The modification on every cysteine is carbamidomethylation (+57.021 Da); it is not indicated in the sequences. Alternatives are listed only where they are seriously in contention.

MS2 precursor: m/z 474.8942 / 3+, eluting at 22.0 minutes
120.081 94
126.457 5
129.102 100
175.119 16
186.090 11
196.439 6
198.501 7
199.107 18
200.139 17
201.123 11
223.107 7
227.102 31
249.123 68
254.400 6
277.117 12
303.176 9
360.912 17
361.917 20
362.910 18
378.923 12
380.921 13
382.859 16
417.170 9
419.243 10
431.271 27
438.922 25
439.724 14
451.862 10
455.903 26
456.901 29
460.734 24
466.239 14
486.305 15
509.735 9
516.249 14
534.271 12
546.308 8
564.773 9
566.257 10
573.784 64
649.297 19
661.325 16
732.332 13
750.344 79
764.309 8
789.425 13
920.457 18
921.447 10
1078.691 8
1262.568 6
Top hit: FEPEMKDDQRK - firm, 99%
Calculated mass: 1421.6609 Da; Bonds covered: 5 of 10; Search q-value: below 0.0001; From protein: Glycerol kinase (glpK, A0ABM5LU50); Precursor neutral mass: 1421.661 Da
Explained peaks: 431.271 (y3+) | 661.325 (y5+) | 789.425 (y6+) | 920.457 (y7+) | 460.734 (y7++) | 573.784 (y9++) | 382.859 (y9+++) | 277.117 (b2+) | 129.102 (y1-H2O+) | 516.249 (y8-H2O++) | 564.773 (y9-H2O++) | 249.123 (a2+) | 120.081 (imm(F))

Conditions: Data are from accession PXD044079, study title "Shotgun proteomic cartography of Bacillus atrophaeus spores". Sample from Bacillus atrophaeus ATCC 9372. Sample conditions: strain: ATCC 9372; material: spores; extract: SDS-PAGE single band, trypsin digest. Protease used: trypsin. MS/MS acquired on Q Exactive HF.